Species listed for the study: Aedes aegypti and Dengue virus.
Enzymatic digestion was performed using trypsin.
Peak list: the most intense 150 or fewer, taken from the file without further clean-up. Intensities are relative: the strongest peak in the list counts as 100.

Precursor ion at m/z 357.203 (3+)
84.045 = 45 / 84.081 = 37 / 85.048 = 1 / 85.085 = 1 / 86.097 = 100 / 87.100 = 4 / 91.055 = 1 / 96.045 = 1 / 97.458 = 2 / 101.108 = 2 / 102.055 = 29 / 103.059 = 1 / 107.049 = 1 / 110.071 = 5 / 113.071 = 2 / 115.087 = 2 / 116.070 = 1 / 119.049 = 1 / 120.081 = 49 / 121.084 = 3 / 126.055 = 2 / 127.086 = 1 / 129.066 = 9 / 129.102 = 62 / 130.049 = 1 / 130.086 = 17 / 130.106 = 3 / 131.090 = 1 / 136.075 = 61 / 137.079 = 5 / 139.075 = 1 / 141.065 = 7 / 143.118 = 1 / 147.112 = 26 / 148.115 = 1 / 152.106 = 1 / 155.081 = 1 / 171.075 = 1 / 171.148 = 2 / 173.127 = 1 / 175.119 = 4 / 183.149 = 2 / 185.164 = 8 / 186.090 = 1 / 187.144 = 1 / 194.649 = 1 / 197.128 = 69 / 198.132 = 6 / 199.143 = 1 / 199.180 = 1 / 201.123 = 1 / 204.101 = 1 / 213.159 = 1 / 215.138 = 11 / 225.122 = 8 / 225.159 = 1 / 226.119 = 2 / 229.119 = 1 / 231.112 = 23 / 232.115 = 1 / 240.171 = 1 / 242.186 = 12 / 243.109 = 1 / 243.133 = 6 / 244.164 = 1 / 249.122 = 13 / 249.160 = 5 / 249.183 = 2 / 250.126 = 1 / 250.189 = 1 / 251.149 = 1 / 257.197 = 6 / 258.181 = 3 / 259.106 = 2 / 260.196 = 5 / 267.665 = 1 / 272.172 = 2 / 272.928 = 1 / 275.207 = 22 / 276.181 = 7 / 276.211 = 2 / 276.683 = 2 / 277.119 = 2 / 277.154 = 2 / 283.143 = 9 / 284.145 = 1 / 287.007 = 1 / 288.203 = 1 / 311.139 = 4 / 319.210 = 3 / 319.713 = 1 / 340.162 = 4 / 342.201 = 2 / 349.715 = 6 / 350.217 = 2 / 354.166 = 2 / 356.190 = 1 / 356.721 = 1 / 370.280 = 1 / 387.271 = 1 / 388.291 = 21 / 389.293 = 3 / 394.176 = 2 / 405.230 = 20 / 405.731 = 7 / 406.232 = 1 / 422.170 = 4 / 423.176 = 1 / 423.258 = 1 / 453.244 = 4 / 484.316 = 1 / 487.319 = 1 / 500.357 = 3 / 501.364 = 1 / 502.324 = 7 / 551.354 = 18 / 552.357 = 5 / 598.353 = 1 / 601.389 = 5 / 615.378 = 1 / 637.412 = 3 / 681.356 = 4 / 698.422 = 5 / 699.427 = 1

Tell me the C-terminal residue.
K = lysine.

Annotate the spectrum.
86.097 Imm-L/I, 129.102 y1-18, 136.075 Imm-Y, 120.081 Imm-F, 84.045 Imm-E-18, 84.081 Imm-K-17, 102.055 a1, 147.112 y1, 275.207 y2, 388.291 y3, 405.230 y6-18(2+), 551.354 y4, 130.086 y1-17, 249.122 internal-EF-28, 242.186 internal-LK, 215.138 a2, 283.143 internal-FY-28, 225.122 b2-18, 276.181 y4(2+), 405.731 y6-18(2+)+i, 257.197 y2-18, 349.715 y5(2+), 243.133 b2, 249.160 internal-YL-28, 698.422 y5, 552.357 y4+i, 137.079 Imm-Y+i, 87.100 Imm-L/I+i, 453.244 b7-18(2+), 311.139 internal-FY, 121.084 Imm-F+i, 258.181 y2-17, 389.293 y3+i, 130.106 y1-18+i, 276.211 y2+i, 277.119 internal-EF, 101.108 Imm-K, 259.106 internal-EF-18, 350.217 y5(2+)+i, 276.683 y4(2+)+i, 354.166 b3-18, 277.154 internal-YL, 250.126 internal-EF-28+i, 284.145 internal-FY-28+i, 406.232 y6-18(2+)+2i, 148.115 y1+i, 131.090 y1-17+i, 85.085 Imm-K-17+i, 103.059 a1+i, 267.665 y4-17(2+), 370.280 y3-18, 85.048 Imm-E-18+i, 194.649 y3(2+), 699.427 y5+i

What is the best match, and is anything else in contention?
ELEFYLKK 0.99

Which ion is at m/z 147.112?
For m/z 147.112, the assignment is y1: the last residue (K), charge 1+.

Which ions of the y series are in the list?
y1, y2, y3, y4 and y5.

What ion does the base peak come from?
m/z 86.097: Imm-L/I, the immonium ion of leucine or isoleucine.